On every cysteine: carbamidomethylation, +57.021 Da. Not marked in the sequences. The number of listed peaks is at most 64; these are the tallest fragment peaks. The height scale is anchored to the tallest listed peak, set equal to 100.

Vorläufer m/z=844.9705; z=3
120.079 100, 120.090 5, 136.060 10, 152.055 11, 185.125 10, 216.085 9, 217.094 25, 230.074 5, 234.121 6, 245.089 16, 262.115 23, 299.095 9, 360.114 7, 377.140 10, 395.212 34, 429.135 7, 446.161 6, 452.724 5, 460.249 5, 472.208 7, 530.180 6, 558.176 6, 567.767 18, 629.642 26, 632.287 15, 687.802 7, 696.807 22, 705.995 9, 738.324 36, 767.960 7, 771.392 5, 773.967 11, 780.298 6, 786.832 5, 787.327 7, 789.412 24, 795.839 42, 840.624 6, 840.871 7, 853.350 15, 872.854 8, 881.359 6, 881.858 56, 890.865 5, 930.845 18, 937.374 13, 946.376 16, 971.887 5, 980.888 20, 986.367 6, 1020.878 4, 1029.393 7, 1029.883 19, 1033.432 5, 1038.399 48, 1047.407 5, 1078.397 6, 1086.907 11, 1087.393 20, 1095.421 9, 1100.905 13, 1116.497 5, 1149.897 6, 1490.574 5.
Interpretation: FNDS(+79.97)EGDDT(+79.97)EETEDYR(+10.01)QFR(+10.01)
Assignment confidence: 98%
Modifications: phosphorylation on S4, phosphorylation on T9, a heavy SILAC label on R16 and a heavy SILAC label on R19
Theoretical neutral mass: 2531.8906 Da
Share of listed intensity explained: 60%
Protein: Bcl-2-associated transcription factor 1 (BCLAF1, Q9NYF8)
Location: 394-412
Precursor neutral mass: 2531.890 Da
Labelled peaks: F immonium 120.079 | y14-H3PO4(2+) 881.858 | y12-H3PO4(2+) 795.839 | y11-H3PO4(2+) 738.324 | y5(2+) 395.212 | y5 789.412 | b2 262.115 | y10(2+) 696.807 | y17-H3PO4(2+) 1087.393 | y16-H3PO4(2+) 1029.883 | y14(2+) 930.845 | y8(2+) 567.767 | y15-H3PO4(2+) 946.376 | b2-NH3 245.089 | y13-H3PO4(2+) 853.350 | y9(2+) 632.287 | b3 377.140 | y1 185.125 | b3-NH3 360.114 | y10-H2O(2+) 687.802 | y15-H2O(2+) 986.367 | a2 234.121 | b4-H3PO4 446.161 | y6(2+) 452.724 | ND internal 230.074 | y3 460.249

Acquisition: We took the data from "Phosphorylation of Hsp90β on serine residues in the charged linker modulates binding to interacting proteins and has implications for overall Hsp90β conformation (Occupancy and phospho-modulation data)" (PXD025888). The sample was prepared from Homo sapiens. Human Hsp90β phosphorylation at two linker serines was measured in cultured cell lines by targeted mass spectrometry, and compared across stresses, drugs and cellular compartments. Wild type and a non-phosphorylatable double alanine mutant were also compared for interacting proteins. Analysis was carried out on Orbitrap Fusion.